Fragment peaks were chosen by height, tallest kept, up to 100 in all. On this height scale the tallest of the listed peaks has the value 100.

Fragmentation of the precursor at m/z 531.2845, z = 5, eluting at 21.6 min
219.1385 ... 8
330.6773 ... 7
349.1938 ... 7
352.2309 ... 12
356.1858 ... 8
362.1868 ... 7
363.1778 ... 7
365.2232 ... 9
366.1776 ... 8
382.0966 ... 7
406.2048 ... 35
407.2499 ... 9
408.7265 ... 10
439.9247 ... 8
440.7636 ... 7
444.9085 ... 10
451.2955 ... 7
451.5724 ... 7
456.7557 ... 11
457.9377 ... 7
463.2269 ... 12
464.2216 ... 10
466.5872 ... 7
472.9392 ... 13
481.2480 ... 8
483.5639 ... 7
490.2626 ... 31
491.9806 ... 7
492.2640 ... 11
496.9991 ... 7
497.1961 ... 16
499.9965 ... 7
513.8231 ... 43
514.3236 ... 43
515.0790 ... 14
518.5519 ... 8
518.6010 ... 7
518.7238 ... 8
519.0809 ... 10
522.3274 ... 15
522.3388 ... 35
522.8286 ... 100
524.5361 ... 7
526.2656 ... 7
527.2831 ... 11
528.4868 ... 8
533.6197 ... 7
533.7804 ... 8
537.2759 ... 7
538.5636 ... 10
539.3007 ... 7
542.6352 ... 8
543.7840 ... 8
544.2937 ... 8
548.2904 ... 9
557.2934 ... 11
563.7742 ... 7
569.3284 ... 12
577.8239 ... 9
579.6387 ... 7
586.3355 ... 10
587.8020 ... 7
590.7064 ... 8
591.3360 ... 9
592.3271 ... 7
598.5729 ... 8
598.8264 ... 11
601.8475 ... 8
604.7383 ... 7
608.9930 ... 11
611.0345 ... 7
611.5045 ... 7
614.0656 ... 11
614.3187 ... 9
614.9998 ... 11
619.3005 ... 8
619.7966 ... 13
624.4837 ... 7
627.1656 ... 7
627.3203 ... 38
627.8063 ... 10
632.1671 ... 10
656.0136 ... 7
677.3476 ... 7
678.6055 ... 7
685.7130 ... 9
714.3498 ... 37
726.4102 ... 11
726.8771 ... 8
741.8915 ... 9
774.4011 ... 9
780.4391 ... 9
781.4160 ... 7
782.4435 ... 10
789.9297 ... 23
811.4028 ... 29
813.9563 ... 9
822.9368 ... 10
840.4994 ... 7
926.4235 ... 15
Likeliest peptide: KAPSGRM[Oxidation]SVLKNLQSLDPSHRISD (90%)
Mods: oxidation on M7; Precursor mass error: +1.8 ppm; Matched intensity: 20%; Bonds covered: 9 of 23; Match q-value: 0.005; From protein: Cholecystokinin (Cck, P09240); Position in protein: 71-94; Protein's organism: Mus musculus; Stretches of unproven order: K1-L10, N12-L13, S15-L16, R21-D24
Interpreted peaks:
| m/z | ion |
|---|---|
| 490.2626 | y(4) |
| 627.3203 | y(5) |
| 714.3498 | y(6) |
| 811.4028 | y(7) |
| 406.2048 | y(7) 2+ |
| 926.4235 | y(8) |
| 563.7742 | y(10) 2+ |
| 627.8063 | y(11) 2+ |
| 537.2759 | y(14) 3+ |
| 586.3355 | b(11) 2+ |
| 619.3005 | y(11)-NH3 2+ |
| 577.8239 | b(11)-NH3 2+ |

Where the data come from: The sample derives from Mus musculus. No protease step here; the peptides were measured undigested. The measurements were made on timsTOF HT.